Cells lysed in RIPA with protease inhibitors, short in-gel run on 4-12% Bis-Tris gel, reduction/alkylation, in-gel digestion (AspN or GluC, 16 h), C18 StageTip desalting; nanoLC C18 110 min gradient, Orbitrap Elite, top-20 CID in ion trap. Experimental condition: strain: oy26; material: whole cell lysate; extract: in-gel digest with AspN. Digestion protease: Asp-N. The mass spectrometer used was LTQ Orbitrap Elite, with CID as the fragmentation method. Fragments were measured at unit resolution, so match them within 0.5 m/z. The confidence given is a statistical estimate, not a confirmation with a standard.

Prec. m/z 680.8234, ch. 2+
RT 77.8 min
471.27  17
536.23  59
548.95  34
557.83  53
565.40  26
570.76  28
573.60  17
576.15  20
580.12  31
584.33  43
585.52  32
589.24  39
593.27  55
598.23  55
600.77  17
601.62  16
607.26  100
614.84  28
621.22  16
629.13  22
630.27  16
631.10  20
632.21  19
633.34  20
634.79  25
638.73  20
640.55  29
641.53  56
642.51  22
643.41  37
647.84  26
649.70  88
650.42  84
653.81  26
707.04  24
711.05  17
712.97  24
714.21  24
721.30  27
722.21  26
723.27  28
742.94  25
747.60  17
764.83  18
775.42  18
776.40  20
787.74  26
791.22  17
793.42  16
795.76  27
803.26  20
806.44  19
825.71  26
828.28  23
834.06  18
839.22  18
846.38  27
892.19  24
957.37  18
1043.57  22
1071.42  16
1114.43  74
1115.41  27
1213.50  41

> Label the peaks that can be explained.
y10 1071.42
y10^2+ 536.23
y11^2+ +S 580.12
b10 1043.57
b11 +A 1114.43
b11^2+ 557.83
b12 +V 1213.50
b12^2+ 607.26
b11 iso1 1115.41

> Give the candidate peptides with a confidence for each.
#1 DSSPFLSHTAAVE	98%

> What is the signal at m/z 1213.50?
Ion: b12. m/z: 1213.50. Corresponds to the first 12 residues (DSSPFLSHTAAV), charge 1+.

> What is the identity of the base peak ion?
mz=607.26; ion=b12^2+; description=the first 12 residues (DSSPFLSHTAAV), charge 2+